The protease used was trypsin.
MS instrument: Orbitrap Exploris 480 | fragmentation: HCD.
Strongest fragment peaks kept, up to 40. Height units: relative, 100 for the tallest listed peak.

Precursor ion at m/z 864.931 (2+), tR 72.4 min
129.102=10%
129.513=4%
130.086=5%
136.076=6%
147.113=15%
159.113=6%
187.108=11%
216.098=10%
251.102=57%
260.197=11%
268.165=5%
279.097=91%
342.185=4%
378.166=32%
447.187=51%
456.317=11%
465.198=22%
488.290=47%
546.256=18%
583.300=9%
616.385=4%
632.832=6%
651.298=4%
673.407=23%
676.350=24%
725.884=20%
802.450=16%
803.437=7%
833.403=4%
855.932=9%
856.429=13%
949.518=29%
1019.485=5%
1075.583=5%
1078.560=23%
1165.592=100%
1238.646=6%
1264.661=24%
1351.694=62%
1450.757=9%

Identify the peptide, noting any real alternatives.
  DYVSVSEFEGKPMLK - confident, 99%

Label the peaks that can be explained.
129.102 y1-H2O, 130.086 y1-NH3, 136.076 Imm-Y, 147.113 y1, 159.113 VS-CO internal, 187.108 VS internal, 251.102 a2, 260.197 y2, 279.097 b2, 342.185 PML internal, 378.166 b3, 447.187 b4-H2O, 465.198 b4, 488.290 y4, 546.256 b5-H2O, 583.300 y10(2+), 616.385 y5, 632.832 y11(2+), 651.298 b6, 673.407 y6, 676.350 y12(2+), 725.884 y13(2+), 802.450 y7, 949.518 y8, 1078.560 y9, 1165.592 y10, 1264.661 y11, 1351.694 y12, 1450.757 y13

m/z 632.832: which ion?
Assignment for m/z 632.832: y11(2+), i.e. the last 11 residues (VSEFEGKPMLK), charge 2+.

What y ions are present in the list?
y1, y2, y4, y5, y6, y7, y8, y9, y10, y11, y12 and y13.